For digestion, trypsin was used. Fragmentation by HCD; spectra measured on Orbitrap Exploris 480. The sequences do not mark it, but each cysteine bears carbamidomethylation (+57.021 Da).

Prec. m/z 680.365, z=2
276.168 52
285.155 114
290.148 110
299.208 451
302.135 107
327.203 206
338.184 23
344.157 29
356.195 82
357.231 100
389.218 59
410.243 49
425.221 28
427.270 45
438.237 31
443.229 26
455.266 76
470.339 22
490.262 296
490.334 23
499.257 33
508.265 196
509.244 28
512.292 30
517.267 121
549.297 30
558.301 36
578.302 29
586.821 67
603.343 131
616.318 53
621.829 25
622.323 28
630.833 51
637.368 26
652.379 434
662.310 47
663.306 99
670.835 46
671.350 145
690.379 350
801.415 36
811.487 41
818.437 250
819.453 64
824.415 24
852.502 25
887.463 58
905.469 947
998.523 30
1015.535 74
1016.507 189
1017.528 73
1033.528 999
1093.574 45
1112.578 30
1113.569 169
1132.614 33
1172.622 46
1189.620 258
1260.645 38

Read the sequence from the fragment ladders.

Precursor m/z = 680.365, charge = 2+, neutral mass = 1358.715 Da.

Starting from water plus a proton (19.018), the y series reads from the C-terminus:
y2 290.148: +271.130 = a mass that would fit D + R
y3 389.218: +99.070 = V
y4 490.262: +101.044 = T
y5 603.343: +113.081 = L/I
y6 690.379: +87.036 = S
y7 818.437: +128.058 = Q
y8 905.469: +87.032 = S
y9 1033.528: +128.059 = Q
y? 1189.620: +156.092 = a mass that would fit R, or G + V
y? 1260.645: +71.025 = A
Delta (MH+ - last y): 99.08 = V

The b-ion series, read from the N-terminus, with a start of 1.007 (one proton):
b? 327.203: +326.196 = an unassigned stretch
b? 455.266: +128.063 = Q

Sequence with mass gaps: VA(156.092 Da)QSQSLTV(271.130 Da). Read L as L or I.

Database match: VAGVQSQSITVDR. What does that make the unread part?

Gap 156.092 -> GV (156.090)
Gap 271.130 -> DR (271.128)
The peptide's calculated mass is 1358.715 Da.

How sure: firm, 99%
What each peak is: 285.155: internal-GVQ | 290.148: y2 | 299.208: a4 | 327.203: b4 | 344.157: internal-QSQ | 356.195: internal-AGVQ | 389.218: y3 | 427.270: a5 | 438.237: b5-17 | 443.229: internal-VQSQ | 455.266: b5 | 490.262: y4 | 508.265: y9-18^2 | 517.267: y9^2 | 603.343: y5 | 621.829: y12-18^2 | 622.323: y12-17^2 | 630.833: y12^2 | 690.379: y6 | 801.415: y7-17 | 818.437: y7 | 887.463: y8-18 | 905.469: y8 | 1016.507: y9-17 | 1033.528: y9 | 1189.620: y11 | 1260.645: y12